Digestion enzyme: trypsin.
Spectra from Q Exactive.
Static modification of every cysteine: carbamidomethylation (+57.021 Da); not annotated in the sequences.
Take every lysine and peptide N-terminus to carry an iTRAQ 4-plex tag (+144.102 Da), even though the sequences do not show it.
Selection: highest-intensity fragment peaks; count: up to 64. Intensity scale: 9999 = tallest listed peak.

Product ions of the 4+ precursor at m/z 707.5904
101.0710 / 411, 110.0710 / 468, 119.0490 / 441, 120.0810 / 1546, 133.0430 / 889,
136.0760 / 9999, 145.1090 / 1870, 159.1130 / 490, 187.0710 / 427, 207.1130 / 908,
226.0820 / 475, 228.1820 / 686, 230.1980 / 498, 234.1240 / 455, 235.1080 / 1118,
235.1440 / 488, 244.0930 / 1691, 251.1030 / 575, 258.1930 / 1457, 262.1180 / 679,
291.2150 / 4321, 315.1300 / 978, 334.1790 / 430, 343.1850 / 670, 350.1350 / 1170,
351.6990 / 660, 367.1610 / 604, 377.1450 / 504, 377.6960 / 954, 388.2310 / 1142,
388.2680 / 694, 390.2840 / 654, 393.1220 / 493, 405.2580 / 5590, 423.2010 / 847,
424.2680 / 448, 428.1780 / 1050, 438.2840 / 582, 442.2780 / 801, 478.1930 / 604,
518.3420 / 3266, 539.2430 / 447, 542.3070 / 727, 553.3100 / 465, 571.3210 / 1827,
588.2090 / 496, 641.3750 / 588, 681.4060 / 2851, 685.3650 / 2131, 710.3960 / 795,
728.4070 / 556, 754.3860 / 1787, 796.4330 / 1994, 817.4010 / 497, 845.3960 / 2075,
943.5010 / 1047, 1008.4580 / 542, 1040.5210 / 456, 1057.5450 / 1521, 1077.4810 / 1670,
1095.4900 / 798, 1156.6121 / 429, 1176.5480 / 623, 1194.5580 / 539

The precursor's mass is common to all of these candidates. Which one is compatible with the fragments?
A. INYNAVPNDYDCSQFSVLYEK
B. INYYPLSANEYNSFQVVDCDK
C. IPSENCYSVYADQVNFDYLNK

It's C: IPSENCYSVYADQVNFDYLNK.

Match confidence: 99%
Fragment matches:
101.07	imm. Q
120.08	imm. F
133.04	imm. C(cam)
136.08	imm. Y
145.11	whole tag
187.07	int(AD)
207.11	int(YA-CO)
226.08	int(EN-H2O)
230.20	a1
234.12	int(NF-CO)
235.11	int(YA)
244.09	int(EN)
251.10	int(YS)
258.19	b1
262.12	int(NF)
291.22	y1
315.13	int(ADQ)
334.18	int(VYA)
350.14	int(YAD)
377.15	int(NFD)
388.23	y2-NH3
405.26	y2
424.27	b3-H2O
428.18	int(PSEN)
442.28	b3
478.19	int(YADQ)
518.34	y3
553.31	b4-H2O
571.32	b4
588.21	int(PSENC)
681.41	y4
685.37	b5
796.43	y5
817.40	y12++
845.40	b6
943.50	y6
1008.46	b7
1040.52	y7-NH3
1057.55	y7
1077.48	b8-H2O
1095.49	b8
1156.61	y8
1176.55	b9-H2O
1194.56	b9